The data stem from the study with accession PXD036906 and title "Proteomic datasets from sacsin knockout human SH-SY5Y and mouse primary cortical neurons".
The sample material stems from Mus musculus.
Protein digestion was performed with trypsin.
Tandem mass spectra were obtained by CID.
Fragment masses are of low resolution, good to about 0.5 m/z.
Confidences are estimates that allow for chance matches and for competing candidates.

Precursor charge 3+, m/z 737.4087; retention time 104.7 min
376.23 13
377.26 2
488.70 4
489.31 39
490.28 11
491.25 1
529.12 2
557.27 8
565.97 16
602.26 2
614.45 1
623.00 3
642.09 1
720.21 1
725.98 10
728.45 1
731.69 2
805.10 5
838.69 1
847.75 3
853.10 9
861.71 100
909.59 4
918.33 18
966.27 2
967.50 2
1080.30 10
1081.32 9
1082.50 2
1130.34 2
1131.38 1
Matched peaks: y(1) +K[+229.1629] (376.23), y(2) +L (489.31), y(3) +I (602.26), y(8) (1130.34), y(8)^2+ (565.97), y(9)^2+ +N (623.00), b(5) (853.10), b(6) +L (966.27), b(7) +N (1080.30), b(13)^2+ (861.71), b(14)^2+ +L (918.33), y(1) 13C (377.26), y(2) 13C (490.28), y(8) 13C (1131.38)
Interpretation: [+229.1629]-LFTFDLNPSDDNILK[+229.1629]
ID confidence: 0.99
Also possible: nothing close
Precursor mass error: +0.3 ppm | Backbone bonds with an ion: 6 of 14 | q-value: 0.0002 | From protein: Plexin-D1 (Plxnd1, Q3UH93) | Residues: 254-268 | Order not shown by the fragments: L1-D5, P8-N12